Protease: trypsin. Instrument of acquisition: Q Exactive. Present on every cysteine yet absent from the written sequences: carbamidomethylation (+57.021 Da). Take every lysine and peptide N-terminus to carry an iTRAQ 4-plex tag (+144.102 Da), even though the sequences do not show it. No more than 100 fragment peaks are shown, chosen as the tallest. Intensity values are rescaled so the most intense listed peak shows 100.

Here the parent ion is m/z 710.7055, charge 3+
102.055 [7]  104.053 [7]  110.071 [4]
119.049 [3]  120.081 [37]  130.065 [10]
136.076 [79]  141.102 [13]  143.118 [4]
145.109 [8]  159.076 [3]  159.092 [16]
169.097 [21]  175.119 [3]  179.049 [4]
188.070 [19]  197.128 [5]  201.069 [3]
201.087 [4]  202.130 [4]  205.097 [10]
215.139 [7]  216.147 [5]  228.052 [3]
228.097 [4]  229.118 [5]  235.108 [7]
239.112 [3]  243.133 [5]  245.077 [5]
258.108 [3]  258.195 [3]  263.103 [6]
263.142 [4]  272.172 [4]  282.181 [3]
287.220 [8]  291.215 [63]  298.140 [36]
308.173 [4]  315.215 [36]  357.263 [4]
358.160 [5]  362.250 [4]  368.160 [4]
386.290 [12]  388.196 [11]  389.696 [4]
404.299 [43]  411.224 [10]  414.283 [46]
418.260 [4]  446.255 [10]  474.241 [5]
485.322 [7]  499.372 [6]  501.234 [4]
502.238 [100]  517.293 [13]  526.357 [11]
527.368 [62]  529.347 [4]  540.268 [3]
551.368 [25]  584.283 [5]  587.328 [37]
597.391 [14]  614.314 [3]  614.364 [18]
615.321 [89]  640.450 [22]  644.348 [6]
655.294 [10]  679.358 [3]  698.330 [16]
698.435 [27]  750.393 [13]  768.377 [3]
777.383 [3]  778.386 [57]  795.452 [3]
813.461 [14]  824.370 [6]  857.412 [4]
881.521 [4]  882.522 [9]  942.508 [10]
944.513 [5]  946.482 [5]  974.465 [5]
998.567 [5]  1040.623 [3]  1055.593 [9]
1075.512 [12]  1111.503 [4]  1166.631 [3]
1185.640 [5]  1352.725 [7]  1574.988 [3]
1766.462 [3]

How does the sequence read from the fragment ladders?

The precursor's neutral mass is 2129.095 Da, given m/z 710.7055 and charge 3+.

Beginning at water plus a proton (19.018), read the y ions from the C-terminus:
y1 291.215: +272.197 = K(+144.10)
y2 404.299: +113.084 = L/I
y3 551.368: +147.069 = F
y4 698.435: +147.067 = F
y5 813.461: +115.026 = D
y6 942.508: +129.047 = E
y7 1055.593: +113.085 = L/I
y? 1352.725: +297.132 = a gap that this step does not resolve
From: last y ion; to: whole peptide (MH+); difference: 777.38 = a gap that this step does not resolve

Beginning at a proton (1.007), read the b ions from the N-terminus:
b1 202.130: +201.123 = G with the terminal +144.10
b? 388.196: +186.066 = a gap that may be W, or A + D, or E + G (this step gives no order)
b? 502.238: +114.042 = N
b? 615.321: +113.083 = L/I
b? 778.386: +163.065 = Y
b? 946.482: +168.096 = a gap that may be A + P (this step gives no order)
b? 1075.512: +129.030 = E

Putting the steps together: G<186.066>NLY<168.096>ELEDFFLK. This is not a full sequence. L stands for leucine or isoleucine, which have the same mass.

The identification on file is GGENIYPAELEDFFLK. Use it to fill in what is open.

Gap 186.066 -> GE (186.064)
Gap 168.096 -> PA (168.090)
Peptide mass: 2129.092 Da (calculated).

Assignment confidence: 0.99
Matched peaks:
mz,ion
102.055,imm. E
120.081,imm. F
136.076,imm. Y
141.102,int. PA-CO
145.109,intact tag
169.097,int. PA
201.087,int. AE
202.130,b(1)
215.139,int. EL-CO
235.108,int. DF-CO
243.133,int. EL
245.077,int. ED
263.103,int. DF
291.215,y(1)
298.140,int. PAE
358.160,int. LED
386.290,y(2)-H2O
388.196,b(3)
404.299,y(2)
411.224,int. PAEL
474.241,a(4)
502.238,b(4)
540.268,int. PAELE
551.368,y(3)
587.328,a(5)
615.321,b(5)
655.294,int. PAELED
698.435,y(4)
750.393,a(6)
778.386,b(6)
795.452,y(5)-H2O
813.461,y(5)
942.508,y(6)
946.482,b(8)
1055.593,y(7)
1075.512,b(9)
1166.631,y(8)-H2O
1352.725,y(10)